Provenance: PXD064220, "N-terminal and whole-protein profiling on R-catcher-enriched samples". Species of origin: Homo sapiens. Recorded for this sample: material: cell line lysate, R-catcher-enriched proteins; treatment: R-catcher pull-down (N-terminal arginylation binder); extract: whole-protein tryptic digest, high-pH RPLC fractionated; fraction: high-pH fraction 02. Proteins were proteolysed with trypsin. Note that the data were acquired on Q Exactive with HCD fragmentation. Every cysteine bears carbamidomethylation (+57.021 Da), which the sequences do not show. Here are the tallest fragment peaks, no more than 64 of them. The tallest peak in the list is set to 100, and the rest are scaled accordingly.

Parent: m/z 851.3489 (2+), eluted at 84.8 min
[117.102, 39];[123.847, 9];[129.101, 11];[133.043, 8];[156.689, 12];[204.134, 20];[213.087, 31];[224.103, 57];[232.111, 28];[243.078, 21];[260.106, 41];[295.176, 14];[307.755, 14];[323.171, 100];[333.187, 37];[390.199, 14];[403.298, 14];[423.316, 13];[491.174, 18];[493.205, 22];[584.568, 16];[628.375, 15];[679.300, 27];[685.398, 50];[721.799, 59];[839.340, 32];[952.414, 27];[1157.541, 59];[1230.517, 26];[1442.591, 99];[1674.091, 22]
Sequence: VCPDYDLCSVCEGK, probability 99%
PTMs: only the fixed ones; Elemental formula: C69H108N18O26S3; Theoretical neutral mass: 1700.6844 Da; Share of listed intensity explained: 44%; Bonds covered: 7 of 13; Source protein: Sequestosome-1 (SQSTM1, Q13501); Protein's organism: Homo sapiens; Measured neutral mass: 1700.683 Da; Residues the ladder does not order: V1-C2, P3-D4, Y5-D6, S9-V10, C11-E12, G13-K14
What each peak is:
129.101: y1-18
133.043: imm(C(cam))
204.134: y2
232.111: a2
260.106: b2
491.174: internal PDYD
493.205: y4
679.300: y6
721.799: y12^2
839.340: y7
952.414: y8
1230.517: y10
1442.591: y12